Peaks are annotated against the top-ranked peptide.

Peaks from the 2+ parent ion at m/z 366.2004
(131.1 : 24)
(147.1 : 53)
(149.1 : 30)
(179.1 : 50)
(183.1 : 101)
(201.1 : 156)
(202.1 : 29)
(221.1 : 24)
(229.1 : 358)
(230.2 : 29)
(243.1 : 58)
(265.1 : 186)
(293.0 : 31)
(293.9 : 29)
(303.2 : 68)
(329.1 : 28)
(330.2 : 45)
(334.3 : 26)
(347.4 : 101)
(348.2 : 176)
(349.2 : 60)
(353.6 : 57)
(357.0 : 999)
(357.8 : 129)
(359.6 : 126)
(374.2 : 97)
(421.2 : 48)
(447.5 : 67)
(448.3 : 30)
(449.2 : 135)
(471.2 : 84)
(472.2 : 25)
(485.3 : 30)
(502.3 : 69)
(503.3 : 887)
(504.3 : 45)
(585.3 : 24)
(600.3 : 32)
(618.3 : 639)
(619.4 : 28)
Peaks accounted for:
147.1  y1
201.1  a2
229.1  b2
303.2  y3
330.2  a3
357.0  prec-18^2+
374.2  y4
485.3  y5-18
503.3  y5
504.3  y5 isotope
585.3  b6
600.3  y6-18
618.3  y6
619.4  y6 isotope
Call: LDEAGVK
Certainty: 0.99
Modifications: none
Formula: C31H54N8O12
Monoisotopic mass: 730.3861 Da
Mass error: +0.2 ppm
Share of listed intensity explained: 66%
Bond coverage: 5 of 6
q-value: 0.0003
Protein's organism: Clostridioides difficile
Neutral mass: 730.386 Da

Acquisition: The sample analysed here came from Clostridioides difficile 630. Sample details: strain: 630Δerm; material: cells; extract: cytosolic protein fraction; medium: brain heart infusion (BHI) complex medium; time: late exponential phase; internal standard: 15N-labelled cells grown on 15N-CDCM. The digestion used trypsin. Spectra were recorded on LTQ Orbitrap Velos using CID fragmentation. Fragment tolerance: 0.5 m/z.